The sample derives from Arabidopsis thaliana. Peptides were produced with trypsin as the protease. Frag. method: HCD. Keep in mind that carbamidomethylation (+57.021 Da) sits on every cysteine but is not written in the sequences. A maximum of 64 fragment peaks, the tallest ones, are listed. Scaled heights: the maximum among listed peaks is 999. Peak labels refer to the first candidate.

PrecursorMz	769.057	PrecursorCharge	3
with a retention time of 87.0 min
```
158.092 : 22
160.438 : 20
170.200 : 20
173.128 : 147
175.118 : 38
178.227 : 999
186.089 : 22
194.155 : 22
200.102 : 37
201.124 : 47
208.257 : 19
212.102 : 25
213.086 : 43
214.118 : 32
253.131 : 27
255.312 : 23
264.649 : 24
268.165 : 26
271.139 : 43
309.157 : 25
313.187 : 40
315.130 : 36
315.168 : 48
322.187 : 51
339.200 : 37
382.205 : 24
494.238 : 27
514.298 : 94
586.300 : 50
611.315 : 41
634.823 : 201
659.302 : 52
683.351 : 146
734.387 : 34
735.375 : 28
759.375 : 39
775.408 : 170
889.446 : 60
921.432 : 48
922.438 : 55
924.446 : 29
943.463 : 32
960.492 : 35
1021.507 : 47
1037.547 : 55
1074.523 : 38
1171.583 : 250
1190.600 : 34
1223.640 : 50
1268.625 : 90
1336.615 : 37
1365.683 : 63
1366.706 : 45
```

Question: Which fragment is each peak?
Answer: 175.12 is y1, 322.19 is y2, 775.41 is y6, 889.45 is y7, 960.49 is y8, 1074.52 is y9, 1171.58 is y10, 586.30 is y10^2, 1268.63 is y11, 634.82 is y11^2, 1365.68 is y12, 683.35 is y12^2, 214.12 is b2, 271.14 is b3, 1037.55 is b11, 158.09 is y1-NH3, 943.46 is y8-NH3, 253.13 is b3-H2O, 611.32 is b7-H2O, 309.16 is internal-PPN, 494.24 is internal-PPNAN

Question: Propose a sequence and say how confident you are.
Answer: VNGLSASVPDPPPNANPNLEFR (prob. 0.99)

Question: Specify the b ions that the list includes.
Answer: b2, b3 and b11.

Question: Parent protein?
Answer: Ubinuclein-1 (UBN1, Q8RX78), residues 56 to 77; number of other genes with the same peptide: 4.